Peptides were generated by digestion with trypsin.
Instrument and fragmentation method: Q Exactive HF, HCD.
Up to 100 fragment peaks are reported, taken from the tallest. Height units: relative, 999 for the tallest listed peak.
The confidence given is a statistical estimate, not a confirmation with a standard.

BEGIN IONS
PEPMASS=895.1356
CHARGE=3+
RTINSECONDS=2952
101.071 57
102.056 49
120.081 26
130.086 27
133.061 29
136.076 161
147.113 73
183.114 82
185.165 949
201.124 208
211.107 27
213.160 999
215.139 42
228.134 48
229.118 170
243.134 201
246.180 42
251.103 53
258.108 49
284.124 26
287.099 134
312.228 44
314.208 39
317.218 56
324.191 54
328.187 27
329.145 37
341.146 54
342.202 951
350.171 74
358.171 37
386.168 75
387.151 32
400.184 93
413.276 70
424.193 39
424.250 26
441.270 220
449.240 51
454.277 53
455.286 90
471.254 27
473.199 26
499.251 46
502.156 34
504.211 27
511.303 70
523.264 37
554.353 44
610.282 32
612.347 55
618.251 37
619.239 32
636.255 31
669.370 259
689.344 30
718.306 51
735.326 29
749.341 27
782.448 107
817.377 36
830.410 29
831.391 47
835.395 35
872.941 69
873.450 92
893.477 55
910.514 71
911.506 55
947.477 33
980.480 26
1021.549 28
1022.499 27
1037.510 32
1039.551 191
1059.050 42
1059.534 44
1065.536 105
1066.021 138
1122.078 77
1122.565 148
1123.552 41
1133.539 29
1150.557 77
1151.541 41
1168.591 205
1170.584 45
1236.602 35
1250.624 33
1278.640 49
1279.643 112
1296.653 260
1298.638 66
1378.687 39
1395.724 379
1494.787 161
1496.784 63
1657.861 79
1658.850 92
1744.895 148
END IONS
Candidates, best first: {"VLEVLGNDVSYVVQEEQLGTGHAVK": 0.99}
Formula: C118H191N31O40
Explained intensity: 80%
Bonds covered: 20 of 24
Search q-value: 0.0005
Order taken from the database: V1-L2, G6-V9
Identified fragments: 147.113 is y1 +K | 246.180 is y2 +V | 317.218 is y3 +A | 454.277 is y4 +H | 511.303 is y5 +G | 612.347 is y6 +T | 669.370 is y7 +G | 782.448 is y8 +L | 910.514 is y9 +Q | 1039.551 is y10 +E | 1168.591 is y11 +E | 1296.653 is y12 +Q | 1395.724 is y13 +V | 1494.787 is y14 +V | 1657.861 is y15 +Y | 1744.895 is y16 +S | 872.941 is y16^2+ | 1065.536 is y20^2+ | 1122.078 is y21^2+ +L | 213.160 is b2 +VL | 342.202 is b3 +E | 441.270 is b4 +V | 554.353 is b5 +L | 130.086 is y1-17 | 893.477 is y9-17 | 1021.549 is y10-18 | 1278.640 is y12-18 | 1279.643 is y12-17 | 1378.687 is y13-17 | 324.191 is b3-18 | 185.165 is a2 | 314.208 is a3 | 413.276 is a4 | 201.124 is int. EV-28 | 211.107 is int. EV-18 | 215.139 is int. LE-28 | 228.134 is int. VQ | 229.118 is int. EV | 243.134 is int. LE | 251.103 is int. SY | 258.108 is int. QE | 287.099 is int. GND | 329.145 is int. NDV | 350.171 is int. VSY | 386.168 is int. GNDV | 387.151 is int. QEE | 400.184 is int. LGND | 449.240 is int. VSYV | 455.286 is int. LEVL | 101.071 is imm(Q) | 102.056 is imm(E) | 136.076 is imm(Y) | 873.450 is y16^2+ isotope | 1658.850 is y15 isotope